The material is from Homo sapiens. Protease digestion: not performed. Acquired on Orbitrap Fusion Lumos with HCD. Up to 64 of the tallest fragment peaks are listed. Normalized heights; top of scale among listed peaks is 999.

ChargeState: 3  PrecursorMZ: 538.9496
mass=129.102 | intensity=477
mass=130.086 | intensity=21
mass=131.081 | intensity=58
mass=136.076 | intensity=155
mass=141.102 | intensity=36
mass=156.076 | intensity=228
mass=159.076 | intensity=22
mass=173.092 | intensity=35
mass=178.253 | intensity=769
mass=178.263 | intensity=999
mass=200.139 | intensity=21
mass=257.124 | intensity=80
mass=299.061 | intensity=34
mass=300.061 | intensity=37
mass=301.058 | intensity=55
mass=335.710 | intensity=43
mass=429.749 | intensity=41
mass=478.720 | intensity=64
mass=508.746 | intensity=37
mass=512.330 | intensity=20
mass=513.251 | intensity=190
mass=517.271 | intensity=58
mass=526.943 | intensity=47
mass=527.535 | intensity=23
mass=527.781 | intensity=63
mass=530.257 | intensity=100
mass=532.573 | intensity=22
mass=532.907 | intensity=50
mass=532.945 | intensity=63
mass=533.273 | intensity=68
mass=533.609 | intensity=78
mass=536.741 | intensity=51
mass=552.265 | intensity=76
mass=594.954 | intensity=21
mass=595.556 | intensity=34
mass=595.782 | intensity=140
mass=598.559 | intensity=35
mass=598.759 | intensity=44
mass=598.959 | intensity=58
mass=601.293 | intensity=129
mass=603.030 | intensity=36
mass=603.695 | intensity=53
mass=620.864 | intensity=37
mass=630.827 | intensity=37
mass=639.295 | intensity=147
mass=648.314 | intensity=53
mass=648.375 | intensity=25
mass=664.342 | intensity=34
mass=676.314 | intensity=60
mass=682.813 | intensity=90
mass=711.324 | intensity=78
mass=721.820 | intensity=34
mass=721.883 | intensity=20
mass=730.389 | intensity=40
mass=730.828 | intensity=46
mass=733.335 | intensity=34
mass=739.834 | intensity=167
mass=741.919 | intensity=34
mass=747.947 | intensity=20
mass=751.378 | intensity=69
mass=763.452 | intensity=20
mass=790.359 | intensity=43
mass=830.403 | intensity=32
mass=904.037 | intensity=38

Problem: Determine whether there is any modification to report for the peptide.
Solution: No modifications to list.

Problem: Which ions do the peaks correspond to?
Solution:
- y1, 156.076
- y2, 257.124
- y5, 530.257
- y6, 601.293
- y8, 830.403
- y13^2+, 751.378
- b4, 512.330
- b13^2+, 730.389
- p-H2O^3+, 532.945
- p-NH3^3+, 533.273
- p-NH3^3+ isotope, 533.609

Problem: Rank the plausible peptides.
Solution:
* IRNKWSTQASSVTH 99%

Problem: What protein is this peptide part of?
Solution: Fibronectin type III domain-containing protein 1 (FNDC1, Q4ZHG4), residues 1701 to 1714.

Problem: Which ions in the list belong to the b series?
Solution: b4 and b13.

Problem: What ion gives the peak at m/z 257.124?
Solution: m/z 257.124 is assigned as y2, that is, the last 2 residues (TH), charge 1+.

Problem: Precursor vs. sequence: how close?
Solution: Error in ppm: -0.3 (calculated m/z 538.9497).